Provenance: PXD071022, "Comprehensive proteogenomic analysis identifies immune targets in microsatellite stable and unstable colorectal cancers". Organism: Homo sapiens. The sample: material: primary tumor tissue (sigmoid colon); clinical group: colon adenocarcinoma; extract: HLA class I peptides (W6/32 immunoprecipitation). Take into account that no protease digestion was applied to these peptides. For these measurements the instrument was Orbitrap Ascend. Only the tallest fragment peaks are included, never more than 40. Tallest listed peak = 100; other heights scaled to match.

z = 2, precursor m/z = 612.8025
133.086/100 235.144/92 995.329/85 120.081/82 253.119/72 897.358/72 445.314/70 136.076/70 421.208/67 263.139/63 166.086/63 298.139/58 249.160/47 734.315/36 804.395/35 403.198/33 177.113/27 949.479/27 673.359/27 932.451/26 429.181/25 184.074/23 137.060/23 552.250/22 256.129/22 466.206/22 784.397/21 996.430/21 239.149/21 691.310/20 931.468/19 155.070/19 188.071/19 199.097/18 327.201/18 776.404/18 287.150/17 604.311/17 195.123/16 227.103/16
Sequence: VYLPEAMPASF - firm
Chemical formula: C58H85N11O16S
Calculated monoisotopic mass: 1223.5896 Da
Precursor error: +0.7 ppm
Residues the ladder does not order: V1-Y2, L3-A6, P8-A9
Peak labels:
y1: 166.086
y2: 253.119
y4: 421.208
y5: 552.250
b2: 263.139
b6: 673.359
b7: 804.395
y4-H2O: 403.198
y7-H2O: 734.315
a2: 235.144
a7: 776.404
internal PE: 227.103
internal PAS: 256.129
internal PEA: 298.139
internal PEAM: 429.181
Imm-F: 120.081
Imm-Y: 136.076